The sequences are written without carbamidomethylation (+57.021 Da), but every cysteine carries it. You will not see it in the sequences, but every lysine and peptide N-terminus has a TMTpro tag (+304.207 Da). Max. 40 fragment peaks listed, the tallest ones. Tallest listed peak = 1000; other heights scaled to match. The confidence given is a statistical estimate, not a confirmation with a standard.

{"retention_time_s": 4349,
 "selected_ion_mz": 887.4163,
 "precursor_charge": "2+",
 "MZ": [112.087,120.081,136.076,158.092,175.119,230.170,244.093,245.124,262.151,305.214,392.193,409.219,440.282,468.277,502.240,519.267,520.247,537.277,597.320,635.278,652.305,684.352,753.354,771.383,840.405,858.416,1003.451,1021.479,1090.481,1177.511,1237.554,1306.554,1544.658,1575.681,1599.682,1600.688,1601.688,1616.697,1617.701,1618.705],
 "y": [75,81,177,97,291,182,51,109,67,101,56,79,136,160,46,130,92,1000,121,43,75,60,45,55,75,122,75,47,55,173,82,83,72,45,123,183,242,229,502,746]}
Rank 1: YESSSYTDQFSR
Confidence: almost certain, 99%
Next best: -
Elemental formula: C71[13C]7H113N17[15N]2O28 | Theoretical neutral mass: 1772.8178 Da | Bond coverage: 11 of 11 | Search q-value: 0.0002 | Species: Homo sapiens | Neutral mass: 1772.818 Da
Fragment matches: 175.119 y1, 262.151 y2, 409.219 y3, 537.277 y4, 652.305 y5, 753.354 y6, 1003.451 y8, 1090.481 y9, 1177.511 y10, 1306.554 y11, 468.277 b1, 597.320 b2, 684.352 b3, 771.383 b4, 858.416 b5, 1021.479 b6, 1237.554 b8, 158.092 y1-NH3, 245.124 y2-NH3, 392.193 y3-NH3, 519.267 y4-H2O, 520.247 y4-NH3, 635.278 y5-NH3, 840.405 b5-H2O, 440.282 a1, 244.093 DQ internal, 112.087 immonium R-NH3, 120.081 immonium F, 136.076 immonium Y, 305.214 tag ion

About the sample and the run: The analysed material came from Homo sapiens. Cardiomyocytes were lysed in SDS, reduced, alkylated, digested with trypsin, labelled with TMTpro, pooled and split into 20 high-pH fractions. FFPE heart tissue was digested label-free. Both were run on nanoLC C18 with Orbitrap Exploris 480 DDA. Cleavage enzyme: trypsin. Acquisition details: instrument Orbitrap Exploris 480, fragmentation HCD.